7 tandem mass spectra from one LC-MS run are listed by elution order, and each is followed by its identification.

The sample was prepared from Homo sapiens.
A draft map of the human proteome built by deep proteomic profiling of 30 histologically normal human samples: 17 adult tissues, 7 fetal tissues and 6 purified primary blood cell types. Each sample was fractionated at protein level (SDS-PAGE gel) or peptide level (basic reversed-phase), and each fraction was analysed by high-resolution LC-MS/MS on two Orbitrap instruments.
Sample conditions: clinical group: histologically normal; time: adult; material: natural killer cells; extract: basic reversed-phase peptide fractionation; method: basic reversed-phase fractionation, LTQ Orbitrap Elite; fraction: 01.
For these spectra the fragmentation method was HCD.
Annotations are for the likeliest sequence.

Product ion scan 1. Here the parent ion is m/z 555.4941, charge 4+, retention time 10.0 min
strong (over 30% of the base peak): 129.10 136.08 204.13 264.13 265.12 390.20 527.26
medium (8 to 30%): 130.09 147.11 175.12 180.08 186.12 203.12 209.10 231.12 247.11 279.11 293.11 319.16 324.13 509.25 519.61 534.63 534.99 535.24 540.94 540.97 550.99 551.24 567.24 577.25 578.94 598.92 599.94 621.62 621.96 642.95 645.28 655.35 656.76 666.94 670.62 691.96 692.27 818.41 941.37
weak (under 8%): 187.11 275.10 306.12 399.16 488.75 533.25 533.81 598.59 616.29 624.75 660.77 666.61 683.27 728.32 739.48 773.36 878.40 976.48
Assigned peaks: 147.11 [y1 +K]; 204.13 [y2 +G]; 319.16 [y3 +D]; 390.20 [y4 +A]; 527.26 [y5 +H]; 264.13 [y5(2+)]; 655.35 [y6 +K]; 818.41 [y7 +Y]; 976.48 [y9 +SA]; 488.75 [y9(2+)]; 599.94 [y15(3+)]; 642.95 [y16(3+) +E]; 293.11 [b2 +EY]; 129.10 [y1-H2O]; 130.09 [y1-NH3]; 186.12 [y2-H2O]; 187.11 [y2-NH3]; 509.25 [y5-H2O]; 275.10 [b2-H2O]; 941.37 [b7-H2O]; 656.76 [b10-H2O(2+)]; 692.27 [b11-H2O(2+)]; 265.12 [a2]; 550.99 [p-H2O(4+)]; 551.24 [p-NH3(4+)]; 209.10 [int(HA)]; 324.13 [int(HAD)]; 136.08 [imm. Y]
Proposed peptide: EYEHERDM[Oxidation]HSAYKHADGK (prob. 99%)

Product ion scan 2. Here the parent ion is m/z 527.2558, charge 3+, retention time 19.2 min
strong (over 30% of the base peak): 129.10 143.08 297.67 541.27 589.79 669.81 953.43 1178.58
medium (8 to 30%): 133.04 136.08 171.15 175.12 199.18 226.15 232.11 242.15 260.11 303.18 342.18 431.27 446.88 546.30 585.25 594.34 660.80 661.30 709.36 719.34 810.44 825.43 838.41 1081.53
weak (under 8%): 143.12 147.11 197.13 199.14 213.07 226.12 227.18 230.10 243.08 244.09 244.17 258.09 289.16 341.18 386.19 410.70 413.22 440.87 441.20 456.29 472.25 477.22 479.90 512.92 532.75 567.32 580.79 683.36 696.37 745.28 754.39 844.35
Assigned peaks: 175.12 [y1 +R]; 303.18 [y2 +Q]; 431.27 [y3 +K]; 594.34 [y4 +Y]; 297.67 [y4(2+)]; 709.36 [y5 +D]; 838.41 [y6 +E]; 953.43 [y7 +D]; 477.22 [y7(2+)]; 1081.53 [y8 +K]; 541.27 [y8(2+)]; 1178.58 [y9 +P]; 589.79 [y9(2+)]; 669.81 [y10(2+) +C[Carbamidomethyl]]; 446.88 [y10(3+)]; 719.34 [y11(2+) +V]; 479.90 [y11(3+)]; 143.08 [b1 +[Carbamyl]-V]; 242.15 [b2 +V]; 289.16 [y4-NH3(2+)]; 410.70 [y6-H2O(2+)]; 532.75 [y8-NH3(2+)]; 580.79 [y9-H2O(2+)]; 660.80 [y10-H2O(2+)]; 661.30 [y10-NH3(2+)]; 226.15 [int(PK)]; 230.10 [int(C[Carbamidomethyl]P-CO)]; 232.11 [int(VC[Carbamidomethyl]-CO)]; 258.09 [int(C[Carbamidomethyl]P)]; 260.11 [int(VC[Carbamidomethyl])]; 341.18 [int(PKD)]; 386.19 [int(C[Carbamidomethyl]PK)]; 585.25 [int(PKDED)]; 133.04 [imm. C(cam)]; 136.08 [imm. Y]
Proposed peptide: [Carbamyl]-VVC[Carbamidomethyl]PKDEDYKQR (prob. 99%)

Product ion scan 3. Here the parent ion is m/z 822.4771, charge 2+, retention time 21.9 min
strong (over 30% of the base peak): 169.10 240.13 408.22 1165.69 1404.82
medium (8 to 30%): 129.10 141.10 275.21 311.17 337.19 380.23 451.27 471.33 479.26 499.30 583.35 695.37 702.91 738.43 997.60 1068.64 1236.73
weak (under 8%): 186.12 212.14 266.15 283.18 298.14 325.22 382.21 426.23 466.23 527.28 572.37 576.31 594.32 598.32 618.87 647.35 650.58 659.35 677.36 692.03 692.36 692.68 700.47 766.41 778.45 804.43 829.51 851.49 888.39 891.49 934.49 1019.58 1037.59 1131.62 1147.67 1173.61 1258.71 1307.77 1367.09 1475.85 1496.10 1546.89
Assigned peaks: 275.21 [y2 +KK]; 471.33 [y4 +PV]; 572.37 [y5 +T]; 700.47 [y6 +K]; 829.51 [y7 +E]; 997.60 [y9 +PA]; 499.30 [y9(2+)]; 1068.64 [y10 +A]; 1165.69 [y11 +P]; 583.35 [y11(2+)]; 1236.73 [y12 +A]; 618.87 [y12(2+)]; 1307.77 [y13 +A]; 1404.82 [y14 +P]; 702.91 [y14(2+)]; 1475.85 [y15 +A]; 738.43 [y15(2+)]; 1546.89 [y16 +A]; 169.10 [b2 +PA]; 240.13 [b3 +A]; 337.19 [b4 +P]; 408.22 [b5 +A]; 479.26 [b6 +A]; 576.31 [b7 +P]; 647.35 [b8 +A]; 1173.61 [b13]; 129.10 [y1-H2O]; 141.10 [a2]; 212.14 [a3]; 380.23 [a5]; 451.27 [a6]; 266.15 [int(PAP)]; 298.14 [int(PAE)]; 311.17 [int(AAPA)]; 325.22 [int(PVK)]; 426.23 [int(PAEK)]; 466.23 [int(PAPAE)]; 527.28 [int(PAEKT)]; 594.32 [int(PAPAEK)]
Proposed peptide: PAAPAAPAPAEKTPVKK (prob. 99%)

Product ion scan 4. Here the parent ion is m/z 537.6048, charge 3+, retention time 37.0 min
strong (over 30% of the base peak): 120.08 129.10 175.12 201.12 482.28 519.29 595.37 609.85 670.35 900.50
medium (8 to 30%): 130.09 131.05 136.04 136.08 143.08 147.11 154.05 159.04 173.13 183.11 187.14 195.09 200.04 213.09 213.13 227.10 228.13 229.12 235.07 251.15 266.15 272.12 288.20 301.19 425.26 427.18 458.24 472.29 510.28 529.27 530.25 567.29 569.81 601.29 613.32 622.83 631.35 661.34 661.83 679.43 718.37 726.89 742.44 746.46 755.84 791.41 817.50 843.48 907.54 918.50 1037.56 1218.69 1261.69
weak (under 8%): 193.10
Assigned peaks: 175.12 [y1 +R]; 288.20 [y2 +I]; 425.26 [y3 +H]; 213.13 [y3(2+)]; 482.28 [y4 +G]; 595.37 [y5 +L]; 742.44 [y6 +F]; 843.48 [y7 +T]; 900.50 [y8 +G]; 1037.56 [y9 +H]; 519.29 [y9(2+)]; 569.81 [y10(2+) +T]; 613.32 [y11(2+) +S]; 670.35 [y12(2+) +N]; 726.89 [y13(2+) +L]; 159.04 [b1 +[Carbamyl]-D]; 272.12 [b2 +L]; 510.28 [y9-H2O(2+)]; 661.34 [y12-H2O(2+)]; 661.83 [y12-NH3(2+)]; 718.37 [y13-NH3(2+)]; 131.05 [a1]; 195.09 [int(HG)]; 228.13 [int(LN)]; 251.15 [int(HI)]; 120.08 [imm. F]
Proposed peptide: [Carbamyl]-DLNSTHGTFLGHIR (prob. 99%)

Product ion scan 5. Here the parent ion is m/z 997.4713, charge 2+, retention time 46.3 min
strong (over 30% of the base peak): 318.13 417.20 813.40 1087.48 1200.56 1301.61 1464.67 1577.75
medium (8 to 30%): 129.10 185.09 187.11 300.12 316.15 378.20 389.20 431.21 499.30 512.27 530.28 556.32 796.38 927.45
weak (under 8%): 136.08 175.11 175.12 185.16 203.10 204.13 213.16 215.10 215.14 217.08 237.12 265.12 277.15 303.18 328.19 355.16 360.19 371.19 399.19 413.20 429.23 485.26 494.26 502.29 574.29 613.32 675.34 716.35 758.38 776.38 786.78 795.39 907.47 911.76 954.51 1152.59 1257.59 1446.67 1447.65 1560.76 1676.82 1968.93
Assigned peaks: 175.12 [y1 +R]; 303.18 [y2 +Q]; 499.30 [y4 +PV]; 556.32 [y5 +G]; 716.35 [y6 +C[Carbamidomethyl]]; 813.40 [y7 +P]; 927.45 [y8 +N]; 1087.48 [y9 +C[Carbamidomethyl]]; 1200.56 [y10 +I]; 1301.61 [y11 +T]; 1464.67 [y12 +Y]; 1577.75 [y13 +L]; 1676.82 [y14 +V]; 203.10 [b2 +TT]; 318.13 [b3 +D]; 417.20 [b4 +V]; 530.28 [b5 +L]; 907.47 [b8 +YTI]; 796.38 [y7-NH3]; 1446.67 [y12-H2O]; 1447.65 [y12-NH3]; 185.09 [b2-H2O]; 300.12 [b3-H2O]; 399.19 [b4-H2O]; 512.27 [b5-H2O]; 675.34 [b6-H2O]; 776.38 [b7-H2O]; 175.11 [a2]; 389.20 [a4]; 502.29 [a5]; 185.16 [int(VL-CO)]; 187.11 [int(DV-CO)]; 213.16 [int(VL)]; 215.10 [int(DV)]; 215.14 [int(TI)]; 217.08 [int(TD)]; 237.12 [int(YT-CO)]; 265.12 [int(YT)]; 277.15 [int(LY)]; 316.15 [int(TDV)]; 328.19 [int(DVL)]; 360.19 [int(LYT-H2O)]; 378.20 [int(LYT)]; 429.23 [int(TDVL)]; 136.08 [imm. Y]
Proposed peptide: TTDVLYTIC[Carbamidomethyl]NPC[Carbamidomethyl]GPVQR (prob. 90%)

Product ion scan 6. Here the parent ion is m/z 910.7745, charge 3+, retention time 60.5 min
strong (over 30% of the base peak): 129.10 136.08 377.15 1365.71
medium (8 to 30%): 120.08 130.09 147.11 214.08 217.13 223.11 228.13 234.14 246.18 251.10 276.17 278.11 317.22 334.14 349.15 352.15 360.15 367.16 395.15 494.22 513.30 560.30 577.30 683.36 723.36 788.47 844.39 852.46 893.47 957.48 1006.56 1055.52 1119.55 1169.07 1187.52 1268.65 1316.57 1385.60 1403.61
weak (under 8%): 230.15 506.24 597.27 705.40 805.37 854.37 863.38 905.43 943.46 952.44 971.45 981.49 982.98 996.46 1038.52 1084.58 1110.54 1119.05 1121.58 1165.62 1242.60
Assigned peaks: 147.11 [y1 +K]; 246.18 [y2 +V]; 317.22 [y3 +A]; 560.30 [y5 +NE]; 723.36 [y6 +Y]; 893.47 [y8 +GL]; 1006.56 [y9 +L]; 1121.58 [y10 +D]; 1268.65 [y11 +F]; 1365.71 [y12 +P]; 683.36 [y12(2+)]; 981.49 [y17(2+)]; 1119.05 [y19(2+) +QF]; 395.15 [b3 +[Carbamyl]-TSY]; 494.22 [b4 +V]; 805.37 [b13(2+)]; 129.10 [y1-H2O]; 130.09 [y1-NH3]; 1110.54 [y19-NH3(2+)]; 214.08 [b2-H2O]; 377.15 [b3-H2O]; 854.37 [b14-NH3(2+)]; 367.16 [a3]; 223.11 [int(SY-CO)]; 228.13 [int(VQ)]; 251.10 [int(SY)]; 276.17 [int(FK)]; 278.11 [int(YN)]; 360.15 [int(PFD)]; 120.08 [imm. F]; 136.08 [imm. Y]; 1119.55 [y19(2+) iso1]
Proposed peptide: [Carbamyl]-TSYVQFKEDSHPFDLGLYNEAVK (prob. 99%)

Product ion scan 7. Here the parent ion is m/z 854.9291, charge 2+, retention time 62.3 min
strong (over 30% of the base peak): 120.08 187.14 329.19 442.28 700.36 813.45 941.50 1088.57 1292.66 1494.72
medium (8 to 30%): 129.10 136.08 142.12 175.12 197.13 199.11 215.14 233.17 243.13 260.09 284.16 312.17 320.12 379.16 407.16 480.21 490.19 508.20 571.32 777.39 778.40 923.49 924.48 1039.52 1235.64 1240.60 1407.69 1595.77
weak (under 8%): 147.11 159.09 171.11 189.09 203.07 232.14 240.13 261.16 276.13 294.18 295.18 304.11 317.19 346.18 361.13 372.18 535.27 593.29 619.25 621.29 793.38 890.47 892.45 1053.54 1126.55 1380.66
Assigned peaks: 175.12 [y1 +R]; 232.14 [y2 +G]; 329.19 [y3 +P]; 442.28 [y4 +L]; 571.32 [y5 +E]; 700.36 [y6 +E]; 813.45 [y7 +L]; 941.50 [y8 +Q]; 1088.57 [y9 +F]; 1235.64 [y10 +F]; 1292.66 [y11 +G]; 1407.69 [y12 +D]; 1494.72 [y13 +S]; 1595.77 [y14 +T]; 215.14 [b2 +IT]; 621.29 [b6]; 1380.66 [b12]; 312.17 [y3-NH3]; 923.49 [y8-H2O]; 924.48 [y8-NH3]; 197.13 [b2-H2O]; 284.16 [b3-H2O]; 187.14 [a2]; 593.29 [a6]; 189.09 [int(TS)]; 203.07 [int(SD)]; 243.13 [int(LE)]; 260.09 [int(SDG)]; 276.13 [int(FQ)]; 304.11 [int(TSD)]; 320.12 [int(DGF)]; 361.13 [int(TSDG)]; 372.18 [int(LEE)]; 407.16 [int(SDGF)]; 120.08 [imm. F]
Proposed peptide: ITSDGFFQLEELPGR (prob. 99%)